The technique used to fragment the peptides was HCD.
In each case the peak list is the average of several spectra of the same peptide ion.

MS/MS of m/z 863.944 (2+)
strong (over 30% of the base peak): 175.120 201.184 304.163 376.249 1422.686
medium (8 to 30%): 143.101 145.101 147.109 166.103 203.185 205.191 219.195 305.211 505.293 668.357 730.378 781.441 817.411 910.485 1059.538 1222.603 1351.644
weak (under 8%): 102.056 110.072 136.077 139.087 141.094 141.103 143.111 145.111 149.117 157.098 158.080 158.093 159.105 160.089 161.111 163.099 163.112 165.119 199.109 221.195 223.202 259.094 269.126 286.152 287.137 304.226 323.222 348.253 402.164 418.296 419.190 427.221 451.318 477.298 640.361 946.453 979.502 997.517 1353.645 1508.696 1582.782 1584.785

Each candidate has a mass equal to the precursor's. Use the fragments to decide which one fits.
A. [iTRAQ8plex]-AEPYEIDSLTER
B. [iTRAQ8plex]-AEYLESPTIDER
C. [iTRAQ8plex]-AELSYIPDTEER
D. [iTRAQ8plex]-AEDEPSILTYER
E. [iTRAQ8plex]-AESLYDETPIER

B. Number of matched b and y ions: 6 for A, 15 for B, 6 for C, 6 for D and 6 for E.

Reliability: very high
Fragment assignments: 304.163 y2, 175.120 y1, 376.249 b1, 505.293 b2, 668.357 b3, 817.411 y7, 1351.644 y11, 1222.603 y10, 910.485 b5, 305.211 cleaved tag, 730.378 y6, 781.441 b4, 1059.538 y9, 946.453 y8, 997.517 b6, 640.361 a3, 477.298 a2, 136.077 imm. Y, 102.056 imm. E, 158.093 y1-NH3, 287.137 y2-NH3, 427.221 internal LESP, 286.152 y2-H2O, 419.190 y3, 348.253 a1, 199.109 internal PT, 979.502 b6-H2O, 402.164 y3-NH3